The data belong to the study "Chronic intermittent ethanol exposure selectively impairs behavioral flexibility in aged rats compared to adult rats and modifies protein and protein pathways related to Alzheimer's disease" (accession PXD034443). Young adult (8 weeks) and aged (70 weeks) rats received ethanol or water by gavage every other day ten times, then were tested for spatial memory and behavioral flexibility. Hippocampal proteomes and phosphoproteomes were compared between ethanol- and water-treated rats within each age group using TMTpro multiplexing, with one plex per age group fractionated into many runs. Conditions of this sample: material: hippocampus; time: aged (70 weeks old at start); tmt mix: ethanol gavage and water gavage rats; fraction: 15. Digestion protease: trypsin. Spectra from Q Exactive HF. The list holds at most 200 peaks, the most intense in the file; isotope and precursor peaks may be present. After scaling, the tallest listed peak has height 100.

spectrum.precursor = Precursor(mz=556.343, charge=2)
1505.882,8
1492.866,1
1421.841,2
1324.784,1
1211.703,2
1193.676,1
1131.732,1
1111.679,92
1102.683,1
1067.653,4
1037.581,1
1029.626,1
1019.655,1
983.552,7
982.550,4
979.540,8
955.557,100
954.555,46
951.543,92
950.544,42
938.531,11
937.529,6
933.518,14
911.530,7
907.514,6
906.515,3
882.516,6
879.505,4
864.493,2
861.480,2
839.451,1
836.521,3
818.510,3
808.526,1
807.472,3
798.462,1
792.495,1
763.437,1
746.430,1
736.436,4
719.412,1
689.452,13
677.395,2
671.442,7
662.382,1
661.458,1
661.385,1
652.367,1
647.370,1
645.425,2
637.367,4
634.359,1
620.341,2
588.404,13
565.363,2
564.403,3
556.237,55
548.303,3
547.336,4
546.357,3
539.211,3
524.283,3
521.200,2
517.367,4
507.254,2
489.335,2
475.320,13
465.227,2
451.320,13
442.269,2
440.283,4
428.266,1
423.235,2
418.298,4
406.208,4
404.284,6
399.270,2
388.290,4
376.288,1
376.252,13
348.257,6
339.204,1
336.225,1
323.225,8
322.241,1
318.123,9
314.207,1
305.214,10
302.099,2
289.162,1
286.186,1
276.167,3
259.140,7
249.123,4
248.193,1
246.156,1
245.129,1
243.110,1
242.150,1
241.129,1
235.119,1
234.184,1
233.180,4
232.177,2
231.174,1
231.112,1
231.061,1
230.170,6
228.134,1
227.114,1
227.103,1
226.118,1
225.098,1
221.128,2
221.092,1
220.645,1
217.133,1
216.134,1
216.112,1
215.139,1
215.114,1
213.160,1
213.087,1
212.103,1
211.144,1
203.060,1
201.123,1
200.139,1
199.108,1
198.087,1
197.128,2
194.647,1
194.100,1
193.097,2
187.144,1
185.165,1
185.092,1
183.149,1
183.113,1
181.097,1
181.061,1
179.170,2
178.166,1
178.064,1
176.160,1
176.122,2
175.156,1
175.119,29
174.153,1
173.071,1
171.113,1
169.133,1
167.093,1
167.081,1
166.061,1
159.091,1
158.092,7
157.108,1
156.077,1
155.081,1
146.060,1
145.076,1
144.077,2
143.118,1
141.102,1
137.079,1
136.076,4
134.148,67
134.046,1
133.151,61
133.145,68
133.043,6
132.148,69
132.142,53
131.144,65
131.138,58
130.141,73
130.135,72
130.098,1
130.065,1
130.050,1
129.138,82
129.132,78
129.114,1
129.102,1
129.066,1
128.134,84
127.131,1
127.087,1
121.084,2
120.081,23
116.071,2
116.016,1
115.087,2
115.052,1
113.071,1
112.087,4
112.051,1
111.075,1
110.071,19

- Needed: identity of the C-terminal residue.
  Arginine, i.e. R.

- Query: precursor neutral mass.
  Applying (m/z − 1.00728) × 2 yields 1110.671 Da.

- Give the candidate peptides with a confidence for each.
  (tmtpro)-AVLTFTR, probability 99%

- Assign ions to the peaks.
  175.119 y1, 276.167 y2, 423.235 y3, 524.283 y4, 637.367 y5, 736.436 y6, 376.252 b1, 475.320 b2, 588.404 b3, 689.452 b4, 836.521 b5, 157.108 y1-H2O, 158.092 y1-NH3, 259.140 y2-NH3, 406.208 y3-NH3, 507.254 y4-NH3, 620.341 y5-NH3, 719.412 y6-NH3, 671.442 b4-H2O, 818.510 b5-H2O, 348.257 a1, 661.458 a4, 808.526 a5, 547.336 precursor-H2O 2+, 1111.679 precursor, 314.207 internal-VLT, 112.087 immonium R-NH3, 120.081 immonium F, 129.114 immonium R, 305.214 whole tag, 127.131 tag reporter, 128.134 tag reporter, 129.132 tag reporter, 129.138 tag reporter, 130.135 tag reporter, 130.141 tag reporter, 131.138 tag reporter, 131.144 tag reporter, 132.142 tag reporter, 132.148 tag reporter, 133.145 tag reporter, 133.151 tag reporter, 134.148 tag reporter, 121.084 immonium F iso1, 176.122 y1 iso1

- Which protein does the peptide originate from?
  Cationic amino acid transporter 2 (Slc7a2, B5D5N9), residues 6 to 12 (shared; other genes: 1).

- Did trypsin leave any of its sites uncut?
  Missed cleavages: none.

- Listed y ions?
  y1, y2, y3, y4, y5 and y6.

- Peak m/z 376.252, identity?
  Assignment for m/z 376.252: b1, i.e. the first residue (A), charge 1+.